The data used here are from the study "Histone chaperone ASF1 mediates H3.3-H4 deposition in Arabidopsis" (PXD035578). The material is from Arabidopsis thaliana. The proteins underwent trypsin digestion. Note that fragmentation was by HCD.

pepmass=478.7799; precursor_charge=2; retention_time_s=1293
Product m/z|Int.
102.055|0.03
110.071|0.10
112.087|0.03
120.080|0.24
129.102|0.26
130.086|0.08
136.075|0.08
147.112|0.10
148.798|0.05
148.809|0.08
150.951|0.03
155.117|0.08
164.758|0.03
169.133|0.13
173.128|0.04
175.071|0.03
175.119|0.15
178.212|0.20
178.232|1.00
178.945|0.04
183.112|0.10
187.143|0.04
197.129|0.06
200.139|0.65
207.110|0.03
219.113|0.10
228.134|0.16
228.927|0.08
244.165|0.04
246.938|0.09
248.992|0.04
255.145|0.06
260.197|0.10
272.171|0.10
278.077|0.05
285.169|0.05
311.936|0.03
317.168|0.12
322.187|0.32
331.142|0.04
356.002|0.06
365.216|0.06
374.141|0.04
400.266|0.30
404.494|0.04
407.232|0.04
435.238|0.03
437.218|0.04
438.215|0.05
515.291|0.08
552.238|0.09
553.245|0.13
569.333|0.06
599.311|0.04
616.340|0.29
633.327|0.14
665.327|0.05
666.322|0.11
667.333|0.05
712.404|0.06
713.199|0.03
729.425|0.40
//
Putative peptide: NILTDKPR (confidence 99%)
Molecular formula: C41H73N13O13
Bond coverage: 6 of 7
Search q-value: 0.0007
Observed mass: 955.545 Da
Order taken from the database: N1-I2
Assignments:
y1 175.119
y2 272.171
y3 400.266
y4 515.291
y5 616.340
y6 729.425
y6++ 365.216
b2 228.134
y2-NH3 255.145
y5-NH3 599.311
y6-NH3 712.404
a2 200.139
immonium R-NH3 112.087